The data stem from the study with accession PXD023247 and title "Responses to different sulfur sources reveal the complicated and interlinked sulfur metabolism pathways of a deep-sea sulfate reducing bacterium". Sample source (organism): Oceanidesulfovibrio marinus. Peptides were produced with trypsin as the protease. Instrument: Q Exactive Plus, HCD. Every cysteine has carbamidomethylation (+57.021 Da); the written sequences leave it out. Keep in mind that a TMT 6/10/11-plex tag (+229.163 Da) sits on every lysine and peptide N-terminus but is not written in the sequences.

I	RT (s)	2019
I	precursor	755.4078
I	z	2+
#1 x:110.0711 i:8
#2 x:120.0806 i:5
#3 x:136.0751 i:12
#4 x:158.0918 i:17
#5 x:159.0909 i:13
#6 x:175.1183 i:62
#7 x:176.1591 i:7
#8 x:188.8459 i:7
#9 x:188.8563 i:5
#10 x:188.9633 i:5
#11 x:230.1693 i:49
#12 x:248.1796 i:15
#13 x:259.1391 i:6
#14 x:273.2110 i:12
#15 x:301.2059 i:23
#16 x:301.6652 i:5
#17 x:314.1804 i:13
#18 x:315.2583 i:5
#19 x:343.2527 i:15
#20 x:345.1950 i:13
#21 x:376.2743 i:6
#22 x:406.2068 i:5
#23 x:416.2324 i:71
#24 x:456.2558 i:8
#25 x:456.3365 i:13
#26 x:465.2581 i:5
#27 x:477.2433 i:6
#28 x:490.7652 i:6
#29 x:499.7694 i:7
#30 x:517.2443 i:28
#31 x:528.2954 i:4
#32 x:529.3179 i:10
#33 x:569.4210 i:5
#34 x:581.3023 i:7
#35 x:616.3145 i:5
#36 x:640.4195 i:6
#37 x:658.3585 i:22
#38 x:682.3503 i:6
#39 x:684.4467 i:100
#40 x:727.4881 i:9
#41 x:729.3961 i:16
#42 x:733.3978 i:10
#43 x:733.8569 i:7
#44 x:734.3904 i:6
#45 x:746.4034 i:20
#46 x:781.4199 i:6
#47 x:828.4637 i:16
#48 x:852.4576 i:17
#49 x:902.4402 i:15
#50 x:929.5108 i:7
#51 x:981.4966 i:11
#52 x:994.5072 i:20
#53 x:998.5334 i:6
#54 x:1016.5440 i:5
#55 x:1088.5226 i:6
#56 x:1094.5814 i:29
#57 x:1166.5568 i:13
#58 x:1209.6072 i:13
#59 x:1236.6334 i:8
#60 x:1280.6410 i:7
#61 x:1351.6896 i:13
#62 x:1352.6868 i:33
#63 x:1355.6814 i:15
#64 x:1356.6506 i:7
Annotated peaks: 175.1183 y_1 +R | 581.3023 y_5 | 682.3503 y_6 +T | 781.4199 y_7 +V | 852.4576 y_8 +A | 981.4966 y_9 +E | 1094.5814 y_10 +I | 1209.6072 y_11 +D | 301.2059 b_1 +A | 416.2324 b_2 +D | 529.3179 b_3 +I | 658.3585 b_4 +E | 729.3961 b_5 +A | 828.4637 b_6 +V | 929.5108 b_7 +T | 1016.5440 b_8 +S | 1236.6334 b_10 +YG | 158.0918 y_1-NH3 | 314.1804 y_3-NH3 | 477.2433 y_4-NH3 | 998.5334 b_8-H2O | 273.2110 a_1 | 746.4034 p-H2O++ | 136.0751 imm(Y) | 230.1693 cleaved tag
Proposed peptide: ADIEAVTSYGVR
Probability correct: 99%
Alternative assignments: none in contention
Mods: only the fixed ones
Formula: C63[13C]4H109N16[15N]O22
Calculated mass: 1508.8038 Da
Share of listed intensity explained: 50%
Bonds covered: 10 of 11
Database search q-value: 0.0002
Observed mass: 1508.801 Da
Probable co-eluting peptide: DGDVTGQWFTR, charge 2, m/z 755.88; its peaks: 517.2443 b_3 | 616.3145 b_4 | 902.4402 b_7 | 994.5072 y_8 | 1088.5226 b_8 | 1166.5568 y_10